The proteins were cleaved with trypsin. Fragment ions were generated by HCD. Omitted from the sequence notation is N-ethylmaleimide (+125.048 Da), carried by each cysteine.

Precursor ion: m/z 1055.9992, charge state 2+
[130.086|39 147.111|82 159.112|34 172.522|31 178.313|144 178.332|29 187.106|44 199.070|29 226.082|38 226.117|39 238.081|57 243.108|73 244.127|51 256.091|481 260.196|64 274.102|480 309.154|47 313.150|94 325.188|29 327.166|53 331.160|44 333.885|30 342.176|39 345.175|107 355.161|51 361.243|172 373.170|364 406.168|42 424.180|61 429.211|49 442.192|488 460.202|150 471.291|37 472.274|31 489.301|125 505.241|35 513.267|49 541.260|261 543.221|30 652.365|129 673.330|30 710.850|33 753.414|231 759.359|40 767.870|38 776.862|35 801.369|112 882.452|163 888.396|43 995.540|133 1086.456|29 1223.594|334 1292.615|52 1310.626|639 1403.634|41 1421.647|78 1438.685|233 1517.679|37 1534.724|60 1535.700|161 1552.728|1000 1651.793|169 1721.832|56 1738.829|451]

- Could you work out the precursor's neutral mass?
  It comes to 2109.984 Da, via (m/z − 1.00728) × 2.

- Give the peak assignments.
  130.086 -> y1-NH3; 147.111 -> y1; 159.112 -> internal VS-CO; 187.106 -> internal VS; 199.070 -> b2-H2O; 226.117 -> internal SGV-H2O; 243.108 -> internal NQ; 244.127 -> internal SGV; 256.091 -> b3-H2O; 260.196 -> y2; 274.102 -> b3; 331.160 -> internal SGVS; 342.176 -> internal VNQ; 345.175 -> a4; 355.161 -> b4-H2O; 361.243 -> y3; 373.170 -> b4; 429.211 -> internal SVNQ; 442.192 -> b5-H2O; 460.202 -> b5; 471.291 -> y4-H2O; 472.274 -> y4-NH3; 489.301 -> y4; 541.260 -> b6-H2O; 652.365 -> y5; 753.414 -> y6; 776.862 -> y12²⁺; 801.369 -> b8; 882.452 -> y7; 888.396 -> b9; 995.540 -> y8; 1223.594 -> y9; 1292.615 -> y10-H2O; 1310.626 -> y10; 1421.647 -> y11-NH3; 1438.685 -> y11; 1534.724 -> y12-H2O; 1535.700 -> y12-NH3; 1552.728 -> y12; 1651.793 -> y13; 1738.829 -> y14

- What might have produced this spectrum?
  (ac)-SSGVSVNQSCLETYQTLK (99%)

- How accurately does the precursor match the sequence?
  Theoretical m/z = 1056.0017, thus error = -2.4 ppm.

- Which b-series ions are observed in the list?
  b3, b4, b5, b8 and b9.